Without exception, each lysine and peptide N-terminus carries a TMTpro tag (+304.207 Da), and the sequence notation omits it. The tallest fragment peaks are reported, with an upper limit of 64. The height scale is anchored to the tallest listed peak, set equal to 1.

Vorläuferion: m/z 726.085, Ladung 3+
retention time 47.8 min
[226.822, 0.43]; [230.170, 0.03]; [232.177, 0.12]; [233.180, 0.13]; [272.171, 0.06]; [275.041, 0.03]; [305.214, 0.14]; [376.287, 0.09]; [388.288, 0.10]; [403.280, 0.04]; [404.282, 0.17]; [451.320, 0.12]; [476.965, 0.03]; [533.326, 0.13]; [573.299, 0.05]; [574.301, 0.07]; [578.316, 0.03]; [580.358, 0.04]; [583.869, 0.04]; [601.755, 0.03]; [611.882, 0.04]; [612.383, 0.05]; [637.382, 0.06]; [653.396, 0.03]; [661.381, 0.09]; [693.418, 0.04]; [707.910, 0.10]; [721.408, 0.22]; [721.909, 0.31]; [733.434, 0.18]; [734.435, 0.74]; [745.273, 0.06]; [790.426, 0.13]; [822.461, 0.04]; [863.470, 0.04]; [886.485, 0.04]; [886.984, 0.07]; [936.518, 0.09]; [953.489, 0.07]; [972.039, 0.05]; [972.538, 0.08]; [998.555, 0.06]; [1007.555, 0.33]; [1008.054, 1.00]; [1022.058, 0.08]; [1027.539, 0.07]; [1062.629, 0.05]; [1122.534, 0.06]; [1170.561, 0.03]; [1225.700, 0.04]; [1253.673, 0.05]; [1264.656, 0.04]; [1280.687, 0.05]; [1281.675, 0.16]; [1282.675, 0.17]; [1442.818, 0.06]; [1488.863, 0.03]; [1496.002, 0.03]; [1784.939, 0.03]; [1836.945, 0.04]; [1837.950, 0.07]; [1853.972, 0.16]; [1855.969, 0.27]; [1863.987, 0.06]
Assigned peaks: 451.320 [y1 +K], 580.358 [y2 +E], 637.382 [y3 +G], 734.435 [y4 +P], 583.869 [y5^2 +K], 612.383 [y6^2 +G], 822.461 [y9^2 +QEY], 886.984 [y10^2 +E], 404.282 [b1 +V], 533.326 [b2 +E], 661.381 [b3 +Q], 790.426 [b4 +E], 953.489 [b5 +Y], 1442.818 [b7 +GK], 721.909 [b7^2], 863.470 [b10^2 +PGE], 376.287 [a1], 653.396 [int(YGK)], 305.214 [intact tag]
Peptide candidates:
#1 VEQEYGKPGEK, probability 99%
Modified residues: only the fixed ones
Chemical formula: C79[13C]21H161N17[15N]6O29
Calculated monoisotopic mass: 2175.2357 Da
Explained intensity: 33%
Bonds covered: 10 of 10
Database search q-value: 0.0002
Neutral mass: 2175.233 Da

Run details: Protease used: trypsin. What were the spectra measured on? Orbitrap Fusion Lumos.